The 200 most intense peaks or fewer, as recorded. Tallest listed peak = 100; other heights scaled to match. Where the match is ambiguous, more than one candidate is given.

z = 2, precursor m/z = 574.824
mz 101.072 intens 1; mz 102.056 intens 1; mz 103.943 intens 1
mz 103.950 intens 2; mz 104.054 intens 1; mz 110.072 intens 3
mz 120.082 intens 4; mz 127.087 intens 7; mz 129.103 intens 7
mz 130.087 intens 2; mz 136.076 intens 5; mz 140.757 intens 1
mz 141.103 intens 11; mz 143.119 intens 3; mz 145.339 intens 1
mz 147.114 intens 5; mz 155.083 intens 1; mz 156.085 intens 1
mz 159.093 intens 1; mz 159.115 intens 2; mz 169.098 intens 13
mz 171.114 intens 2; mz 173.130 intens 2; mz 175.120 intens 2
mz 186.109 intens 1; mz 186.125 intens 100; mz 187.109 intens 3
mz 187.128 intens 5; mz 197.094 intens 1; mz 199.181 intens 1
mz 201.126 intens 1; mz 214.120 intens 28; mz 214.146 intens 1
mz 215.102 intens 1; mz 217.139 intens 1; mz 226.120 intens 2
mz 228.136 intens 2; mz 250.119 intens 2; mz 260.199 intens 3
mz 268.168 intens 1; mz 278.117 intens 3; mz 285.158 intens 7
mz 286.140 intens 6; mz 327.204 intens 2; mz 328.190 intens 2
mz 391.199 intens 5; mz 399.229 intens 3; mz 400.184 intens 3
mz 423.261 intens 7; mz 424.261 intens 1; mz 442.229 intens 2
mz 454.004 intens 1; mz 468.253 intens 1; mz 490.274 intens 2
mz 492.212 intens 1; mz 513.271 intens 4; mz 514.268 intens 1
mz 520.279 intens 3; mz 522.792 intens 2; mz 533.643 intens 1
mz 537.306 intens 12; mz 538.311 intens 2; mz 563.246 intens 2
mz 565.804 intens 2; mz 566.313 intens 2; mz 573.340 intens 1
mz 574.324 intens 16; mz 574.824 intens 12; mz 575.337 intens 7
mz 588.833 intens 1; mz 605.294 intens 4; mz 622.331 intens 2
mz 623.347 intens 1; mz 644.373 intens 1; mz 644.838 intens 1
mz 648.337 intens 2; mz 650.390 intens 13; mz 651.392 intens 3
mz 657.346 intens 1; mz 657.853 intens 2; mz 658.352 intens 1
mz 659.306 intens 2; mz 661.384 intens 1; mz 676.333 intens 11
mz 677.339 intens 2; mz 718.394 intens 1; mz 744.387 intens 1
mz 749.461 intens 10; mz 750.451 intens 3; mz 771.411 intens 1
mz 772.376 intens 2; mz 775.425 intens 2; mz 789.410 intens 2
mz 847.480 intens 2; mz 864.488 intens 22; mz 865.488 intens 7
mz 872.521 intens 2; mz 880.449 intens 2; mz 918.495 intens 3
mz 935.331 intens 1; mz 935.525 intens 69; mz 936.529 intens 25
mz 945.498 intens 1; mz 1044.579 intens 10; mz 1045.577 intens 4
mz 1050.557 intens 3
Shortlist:
  NVADVINYIK: firm, 99%
Mods: none
Formula: C52H85N13O16
Calculated mass: 1147.6237 Da
Explained intensity: 69%
Bond coverage: 8 of 9
From protein: Fic/DOC family (DEACI_0093, A0A8S0WVB5)
Assignments: y1-H2O 129.103, y1-NH3 130.087, imm Y 136.076, internal-VA-CO 143.119, y1 147.114, internal-VA 171.114, a2 186.125, internal-DV-CO 187.109, a2 13C 187.128, b2-NH3 197.094, b2 214.120, internal-DV 215.102, internal-IN 228.136, internal-NY-CO 250.119, y2 260.199, internal-NY 278.117, b3 285.158, internal-VAD 286.140, internal-VIN 327.204, internal-DVI 328.190, internal-INY 391.199, internal-ADVI 399.229, b4 400.184, y3 423.261, y3 13C 424.261, internal-DVIN 442.229, y4-NH3 520.279, y4 537.306, y4 13C 538.311, prec-NH3++ 566.313, prec++ 574.824, y5 650.390, y5 13C 651.392, y6 749.461, y7 864.488, y7 13C 865.488, y8-NH3 918.495, y8 935.525, y8 13C 936.529

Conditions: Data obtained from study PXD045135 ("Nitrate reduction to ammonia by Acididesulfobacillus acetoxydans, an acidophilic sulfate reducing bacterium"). organism=Acididesulfobacillus acetoxydans. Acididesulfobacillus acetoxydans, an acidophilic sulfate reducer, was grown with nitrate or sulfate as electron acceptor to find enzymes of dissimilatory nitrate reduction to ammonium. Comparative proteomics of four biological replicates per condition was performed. Sample conditions: strain: DSM 29876; material: cells; medium: anoxic basal medium with glycerol and yeast extract; time: mid-exponential phase; treatment: nitrate as electron acceptor (20 mM nitrate). The peptides result from digestion with trypsin. Fragmentation by HCD; spectra measured on Orbitrap Exploris 480.